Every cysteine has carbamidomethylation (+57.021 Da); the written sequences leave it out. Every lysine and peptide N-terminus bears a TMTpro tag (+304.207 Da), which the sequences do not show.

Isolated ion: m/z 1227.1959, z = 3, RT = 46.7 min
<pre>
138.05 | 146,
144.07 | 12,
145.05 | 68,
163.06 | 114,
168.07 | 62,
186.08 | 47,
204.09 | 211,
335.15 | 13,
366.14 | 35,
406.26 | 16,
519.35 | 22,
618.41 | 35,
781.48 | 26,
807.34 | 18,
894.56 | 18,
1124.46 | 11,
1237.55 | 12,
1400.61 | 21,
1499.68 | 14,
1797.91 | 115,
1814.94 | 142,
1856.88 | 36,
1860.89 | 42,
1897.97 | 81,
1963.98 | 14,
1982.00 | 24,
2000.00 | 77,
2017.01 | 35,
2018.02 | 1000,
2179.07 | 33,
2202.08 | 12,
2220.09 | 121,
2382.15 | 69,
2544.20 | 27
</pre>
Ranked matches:
* TIVYLN(HexNAc2Hex9)GSAQECR (probable)
Calculated monoisotopic mass: 3678.5659 Da | Error: -0.0 ppm | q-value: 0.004 | From protein: 5'-nucleotidase (Nt5e, P21588) | Location: 344-356 | Neutral mass: 3678.566 Da
Fragment ions:
  2018.02 Y1
  204.09 HexNAc oxonium
  138.05 HexNAc fragment oxonium
  1814.94 Y0
  168.07 HexNAc-2H2O oxonium
  186.08 HexNAc-H2O oxonium
  618.41 b3
  366.14 HexHexNAc oxonium
  781.48 b4
  519.35 b2
  807.34 y7
  894.56 b5
  406.26 b1
  335.15 y2
  144.07 HexNAc fragment oxonium

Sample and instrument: The sample originates from Rattus norvegicus. The sample: material: hippocampus; time: aged (70 weeks old at start); tmt mix: ethanol gavage and water gavage rats; fraction: 24. Cleaved with trypsin. Instrument | Q Exactive HF.